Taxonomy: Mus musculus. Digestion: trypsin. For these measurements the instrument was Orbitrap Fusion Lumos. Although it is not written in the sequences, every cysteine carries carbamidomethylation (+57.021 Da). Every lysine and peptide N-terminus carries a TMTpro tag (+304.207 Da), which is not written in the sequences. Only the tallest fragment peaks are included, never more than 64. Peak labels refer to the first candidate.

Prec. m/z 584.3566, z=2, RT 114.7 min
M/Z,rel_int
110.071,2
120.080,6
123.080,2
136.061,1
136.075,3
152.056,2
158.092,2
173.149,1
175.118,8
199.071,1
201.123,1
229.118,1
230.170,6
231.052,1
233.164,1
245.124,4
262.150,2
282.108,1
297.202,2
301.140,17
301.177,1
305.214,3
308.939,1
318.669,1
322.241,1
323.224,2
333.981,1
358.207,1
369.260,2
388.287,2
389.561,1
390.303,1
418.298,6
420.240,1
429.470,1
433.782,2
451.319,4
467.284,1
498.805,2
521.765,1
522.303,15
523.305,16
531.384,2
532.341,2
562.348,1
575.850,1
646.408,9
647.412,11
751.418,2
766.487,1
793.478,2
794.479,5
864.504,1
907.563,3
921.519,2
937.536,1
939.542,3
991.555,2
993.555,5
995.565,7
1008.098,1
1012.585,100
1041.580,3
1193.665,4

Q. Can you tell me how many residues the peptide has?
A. Peptide length = 7 residues.

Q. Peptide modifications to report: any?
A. No, none to report.

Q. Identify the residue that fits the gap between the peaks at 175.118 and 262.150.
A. With a residue mass of 87.032, serine (S) matches the gap of 87.032.

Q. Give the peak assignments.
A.
- y1 +R, 175.118
- y2 +S, 262.150
- y4 +FL, 522.303
- b1 +L, 418.298
- b2 +L, 531.384
- b3 +D, 646.408
- b4 +F, 793.478
- y1-NH3, 158.092
- y2-NH3, 245.124
- y3-NH3, 358.207
- a1, 390.303
- immonium F, 120.080
- whole tag, 305.214

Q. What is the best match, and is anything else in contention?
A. LLDFLSR 0.99

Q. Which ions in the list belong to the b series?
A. b1, b2, b3 and b4.

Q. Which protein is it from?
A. Multiple C2 and transmembrane domain-containing protein 1 (Mctp1, E9PV86), residues 915 to 921; the same sequence is also encoded elsewhere (other genes: 2).

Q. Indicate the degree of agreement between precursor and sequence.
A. Calculated m/z 584.3565 implies an error of +0.2 ppm.